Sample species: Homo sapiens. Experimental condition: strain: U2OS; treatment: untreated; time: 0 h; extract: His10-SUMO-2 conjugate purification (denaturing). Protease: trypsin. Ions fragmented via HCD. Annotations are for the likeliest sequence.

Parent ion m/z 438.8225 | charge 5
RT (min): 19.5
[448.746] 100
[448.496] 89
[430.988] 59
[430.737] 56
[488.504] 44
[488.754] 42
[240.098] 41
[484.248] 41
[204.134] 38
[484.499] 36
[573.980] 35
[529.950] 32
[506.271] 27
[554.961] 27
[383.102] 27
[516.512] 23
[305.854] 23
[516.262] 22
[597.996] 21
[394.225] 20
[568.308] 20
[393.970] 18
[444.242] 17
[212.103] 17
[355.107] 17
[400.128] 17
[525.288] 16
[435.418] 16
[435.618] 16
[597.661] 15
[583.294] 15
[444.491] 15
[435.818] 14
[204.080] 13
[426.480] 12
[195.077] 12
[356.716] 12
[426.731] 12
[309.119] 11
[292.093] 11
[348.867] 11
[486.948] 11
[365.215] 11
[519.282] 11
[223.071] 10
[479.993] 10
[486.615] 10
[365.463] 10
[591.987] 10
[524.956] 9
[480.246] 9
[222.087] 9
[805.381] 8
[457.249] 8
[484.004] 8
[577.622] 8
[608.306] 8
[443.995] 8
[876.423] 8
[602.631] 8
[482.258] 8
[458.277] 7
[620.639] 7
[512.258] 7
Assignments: 204.13 = y2 +GK; 458.28 = y8++; 305.85 = y8+++; 348.87 = y9+++ +E; 486.62 = y12+++ +RKE; 524.96 = y13+++ +D; 573.98 = y14+++ +F; 597.66 = y15+++ +A; 240.10 = b2 +(-17.03)-QQ; 400.13 = b3 +C(+57.02); 222.09 = b2-H2O; 223.07 = b2-NH3; 383.10 = b3-NH3; 212.10 = a2; 435.42 = precursor-NH3^5; 435.62 = precursor-NH3^5 isotope; 435.82 = precursor-NH3^5 2nd isotope; 486.95 = y12+++ isotope; 525.29 = y13+++ isotope; 598.00 = y15+++ isotope
Sequence: (-17.03)-QQC(+57.02)AFDRKEEGRRKVDGK
P(correct): 90%
Runners-up: none
Calculated monoisotopic mass: 2189.0760 Da
Bond coverage: 8 of 17
Protein: Protein FAM76B (FAM76B, Q5HYJ3)
Location: 108-125
Species: Homo sapiens
Observed mass: 2189.076 Da
Order not fixed by the main ion series: Q1-Q2, R7-E9, G11-D16, G17-K18